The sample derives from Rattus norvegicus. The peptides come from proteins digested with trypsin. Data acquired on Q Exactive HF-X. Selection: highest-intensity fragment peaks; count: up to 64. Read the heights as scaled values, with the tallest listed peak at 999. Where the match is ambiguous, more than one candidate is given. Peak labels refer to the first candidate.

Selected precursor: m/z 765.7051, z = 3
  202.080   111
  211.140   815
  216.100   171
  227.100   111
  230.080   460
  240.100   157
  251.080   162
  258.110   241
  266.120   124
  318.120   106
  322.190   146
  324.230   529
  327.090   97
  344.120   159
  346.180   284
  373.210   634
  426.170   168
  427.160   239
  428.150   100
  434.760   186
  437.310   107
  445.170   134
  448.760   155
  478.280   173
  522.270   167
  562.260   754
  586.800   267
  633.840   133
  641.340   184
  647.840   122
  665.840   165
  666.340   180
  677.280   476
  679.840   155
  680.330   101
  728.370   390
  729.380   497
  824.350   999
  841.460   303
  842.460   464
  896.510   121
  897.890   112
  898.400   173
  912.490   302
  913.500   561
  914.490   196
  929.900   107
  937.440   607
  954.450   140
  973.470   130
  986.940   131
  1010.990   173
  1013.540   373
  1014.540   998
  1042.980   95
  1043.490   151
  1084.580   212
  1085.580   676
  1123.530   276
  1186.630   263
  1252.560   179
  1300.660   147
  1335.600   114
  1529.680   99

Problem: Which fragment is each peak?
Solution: 211.140 b2; 324.230 b3; 346.180 y3; 437.310 b4; 448.760 b8²⁺; 522.270 b9²⁺; 562.260 y5; 586.800 b10²⁺; 677.280 y6; 679.840 b11²⁺; 824.350 y7; 896.510 b8; 929.900 y15²⁺; 937.440 y8; 1010.990 y17-CH4SO²⁺; 1042.980 y17²⁺; 1043.490 y17²⁺ 13C; 1123.530 y9; 1252.560 y10; 1335.600 y11-CH4SO; 1529.680 y13-CH4SO

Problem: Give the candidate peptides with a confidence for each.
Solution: PLLLHQGHM(+15.99)EWLFDSEGNR [very high]

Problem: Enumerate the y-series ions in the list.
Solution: y3, y5, y6, y7, y8, y9, y10, y15 and y17.

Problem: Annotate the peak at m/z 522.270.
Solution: The identity of the m/z 522.270 peak is b9²⁺: the first 9 residues (PLLLHQGHM), charge 2+.

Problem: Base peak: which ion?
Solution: mz=824.350; ion=y7; description=the last 7 residues (FDSEGNR), charge 1+